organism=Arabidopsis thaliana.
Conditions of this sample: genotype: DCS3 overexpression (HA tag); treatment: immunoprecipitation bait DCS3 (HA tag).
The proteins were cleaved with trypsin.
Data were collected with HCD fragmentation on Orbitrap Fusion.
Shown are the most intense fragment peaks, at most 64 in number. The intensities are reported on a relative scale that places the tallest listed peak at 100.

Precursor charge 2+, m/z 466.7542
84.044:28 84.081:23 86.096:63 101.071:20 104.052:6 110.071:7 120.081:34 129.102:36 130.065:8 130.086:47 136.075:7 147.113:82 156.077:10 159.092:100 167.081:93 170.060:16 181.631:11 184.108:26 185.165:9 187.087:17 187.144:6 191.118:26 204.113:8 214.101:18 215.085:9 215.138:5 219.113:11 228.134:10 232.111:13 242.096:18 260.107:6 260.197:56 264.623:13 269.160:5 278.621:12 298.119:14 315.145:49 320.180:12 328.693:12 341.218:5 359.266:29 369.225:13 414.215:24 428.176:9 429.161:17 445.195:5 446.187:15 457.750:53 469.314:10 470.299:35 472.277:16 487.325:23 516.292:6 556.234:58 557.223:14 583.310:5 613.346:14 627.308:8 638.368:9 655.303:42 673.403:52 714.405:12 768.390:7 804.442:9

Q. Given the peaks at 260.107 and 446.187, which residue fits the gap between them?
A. The residue mass of tryptophan (W) is 186.079, which matches the gap of 186.080.

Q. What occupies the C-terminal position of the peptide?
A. The residue is lysine (K).

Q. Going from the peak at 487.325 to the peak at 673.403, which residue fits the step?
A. Observed difference: 186.078. Matching residue: tryptophan (W). Residue mass: 186.079.

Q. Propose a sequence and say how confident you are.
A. QMWQVIK
Reliability: 99%

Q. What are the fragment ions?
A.
- 84.044: immonium Q-17
- 84.081: immonium K-17
- 86.096: immonium L/I
- 101.071: a1
- 104.052: immonium M
- 129.102: y1-18
- 130.086: y1-17
- 147.113: y1
- 159.092: immonium W
- 228.134: internal-QV
- 232.111: a2
- 242.096: b2-18
- 260.107: b2
- 260.197: y2
- 315.145: internal-WQ
- 328.693: y5-17(2+)
- 341.218: internal-QVI
- 359.266: y3
- 414.215: internal-WQV
- 428.176: b3-18
- 429.161: b3-17
- 446.187: b3
- 457.750: precursor-18(2+)
- 469.314: y4-18
- 470.299: y4-17
- 487.325: y4
- 556.234: b4-18
- 557.223: b4-17
- 655.303: b5-18
- 673.403: y5
- 768.390: b6-18
- 804.442: y6

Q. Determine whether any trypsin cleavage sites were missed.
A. There are none.